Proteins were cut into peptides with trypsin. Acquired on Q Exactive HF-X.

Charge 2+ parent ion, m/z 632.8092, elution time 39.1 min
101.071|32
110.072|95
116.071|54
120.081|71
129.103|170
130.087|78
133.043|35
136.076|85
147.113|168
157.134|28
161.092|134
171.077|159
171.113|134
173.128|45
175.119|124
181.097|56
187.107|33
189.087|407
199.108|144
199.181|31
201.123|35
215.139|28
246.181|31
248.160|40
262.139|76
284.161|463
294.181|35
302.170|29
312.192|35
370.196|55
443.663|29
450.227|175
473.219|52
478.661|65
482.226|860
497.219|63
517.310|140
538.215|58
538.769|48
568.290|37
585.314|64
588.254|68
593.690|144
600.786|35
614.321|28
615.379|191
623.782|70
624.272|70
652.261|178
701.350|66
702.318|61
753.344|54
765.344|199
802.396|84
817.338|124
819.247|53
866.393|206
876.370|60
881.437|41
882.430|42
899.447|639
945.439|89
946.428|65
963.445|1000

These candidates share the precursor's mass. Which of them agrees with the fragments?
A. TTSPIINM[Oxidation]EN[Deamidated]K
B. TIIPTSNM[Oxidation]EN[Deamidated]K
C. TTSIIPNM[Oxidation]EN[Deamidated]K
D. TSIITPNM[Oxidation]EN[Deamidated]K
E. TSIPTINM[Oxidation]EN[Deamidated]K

Answer: E

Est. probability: 0.99
Assignments: 129.103 -> y1-H2O, 130.087 -> y1-NH3, 147.113 -> y1, 161.092 -> a2, 171.077 -> b2-H2O, 171.113 -> int(PT-CO), 173.128 -> int(SI-CO), 181.097 -> int(PT-H2O), 189.087 -> b2, 199.108 -> int(PT), 201.123 -> int(SI), 215.139 -> int(TI), 262.139 -> y2, 284.161 -> b3-H2O, 294.181 -> int(IPT-H2O), 302.170 -> b3, 312.192 -> int(IPT), 450.227 -> y8-CH4SO++, 473.219 -> y8-H2O++, 482.226 -> y8++, 538.215 -> y4, 538.769 -> y9++, 652.261 -> y5, 701.350 -> y6-CH4SO, 702.318 -> int(PTINM[Oxidation]E), 765.344 -> y6, 802.396 -> y7-CH4SO, 866.393 -> y7, 899.447 -> y8-CH4SO, 945.439 -> y8-H2O, 963.445 -> y8